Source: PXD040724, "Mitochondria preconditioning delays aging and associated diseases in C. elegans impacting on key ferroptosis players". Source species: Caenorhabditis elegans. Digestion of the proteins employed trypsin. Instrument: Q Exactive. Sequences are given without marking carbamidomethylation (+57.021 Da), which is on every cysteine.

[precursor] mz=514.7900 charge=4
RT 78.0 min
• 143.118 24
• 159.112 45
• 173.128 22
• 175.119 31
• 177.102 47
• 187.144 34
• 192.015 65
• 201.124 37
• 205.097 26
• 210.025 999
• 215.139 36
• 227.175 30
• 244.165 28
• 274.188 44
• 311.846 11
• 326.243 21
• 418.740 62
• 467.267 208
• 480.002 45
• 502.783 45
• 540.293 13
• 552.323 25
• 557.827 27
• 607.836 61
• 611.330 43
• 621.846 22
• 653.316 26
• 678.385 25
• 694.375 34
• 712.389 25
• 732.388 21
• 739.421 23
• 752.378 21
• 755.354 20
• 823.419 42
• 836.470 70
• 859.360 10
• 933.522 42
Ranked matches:
  APLSIETIQVAPPKAHEVR | probable
PTMs: none; Explained intensity: 31%; Backbone bonds with an ion: 10 of 18; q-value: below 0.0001; Protein: Alcohol dehydrogenase class-3 (adh-5, Q17335); Precursor neutral mass: 2055.131 Da
Explained peaks:
175.119 → y1
274.188 → y2
540.293 → y4
739.421 → y6
836.470 → y7
418.740 → y7^2
933.522 → y8
467.267 → y8^2
311.846 → y8^3
502.783 → y9^2
552.323 → y10^2
611.330 → b6
712.389 → b7
607.836 → y11-NH3^2
694.375 → b7-H2O